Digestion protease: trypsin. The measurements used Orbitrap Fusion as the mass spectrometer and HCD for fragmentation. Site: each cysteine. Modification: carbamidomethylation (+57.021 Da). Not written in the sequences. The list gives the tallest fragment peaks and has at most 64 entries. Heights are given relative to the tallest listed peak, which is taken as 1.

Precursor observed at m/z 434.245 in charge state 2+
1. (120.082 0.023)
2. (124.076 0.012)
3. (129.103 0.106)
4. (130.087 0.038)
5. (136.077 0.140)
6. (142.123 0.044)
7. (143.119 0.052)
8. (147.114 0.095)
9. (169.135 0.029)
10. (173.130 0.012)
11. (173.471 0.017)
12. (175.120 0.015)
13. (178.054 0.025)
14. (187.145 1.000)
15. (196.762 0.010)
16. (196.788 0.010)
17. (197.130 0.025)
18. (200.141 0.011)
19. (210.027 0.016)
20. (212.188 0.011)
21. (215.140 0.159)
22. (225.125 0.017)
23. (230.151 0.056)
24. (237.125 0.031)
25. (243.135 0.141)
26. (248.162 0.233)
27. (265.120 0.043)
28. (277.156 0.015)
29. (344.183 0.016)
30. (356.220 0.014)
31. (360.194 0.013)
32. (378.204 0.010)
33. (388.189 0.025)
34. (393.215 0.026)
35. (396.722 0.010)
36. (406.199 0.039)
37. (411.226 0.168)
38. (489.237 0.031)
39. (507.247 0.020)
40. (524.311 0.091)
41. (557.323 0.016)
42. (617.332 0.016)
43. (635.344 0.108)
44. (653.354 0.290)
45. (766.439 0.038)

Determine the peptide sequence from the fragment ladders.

The uncharged mass of the precursor at m/z 434.245 (2+) is 866.475 Da.

From the C-terminus, the y series, with water plus one proton (19.018) as its origin:
y1 147.114: +128.096 = K
y2 248.162: +101.048 = T
y3 411.226: +163.064 = Y
y4 524.311: +113.085 = L/I
y5 653.354: +129.043 = E
y6 766.439: +113.085 = L/I
Delta mass, final y ion to intact peptide (MH+): 101.04 = T

b fragments, read from the N-terminus, starting with one proton (1.007):
b2 215.140: +214.133 = possibly L/I + T (order not shown)
b3 344.183: +129.043 = E

The matched sequence, TIELYTK, has a theoretical mass of 866.475 Da. The masses do not tell L from I, so that choice is not read from the ladders.

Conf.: 99%
Peak assignments: a2 (187.145), y5 (653.354), y2 (248.162), y3 (411.226), b2 (215.140), internal-IE (243.135), immonium Y (136.077), y5-18 (635.344), y1-18 (129.103), y1 (147.114), y4 (524.311), y2-18 (230.151), internal-YT (265.120), internal-ELY (406.199), y6 (766.439), y1-17 (130.087), internal-YT-28 (237.125), y3-18 (393.215), internal-ELY-18 (388.189), b2-18 (197.130), internal-ELYT (507.247), internal-IE-18 (225.125), b3 (344.183), internal-LY (277.156), internal-IEL (356.220), internal-LYT-18 (360.194), internal-LYT (378.204)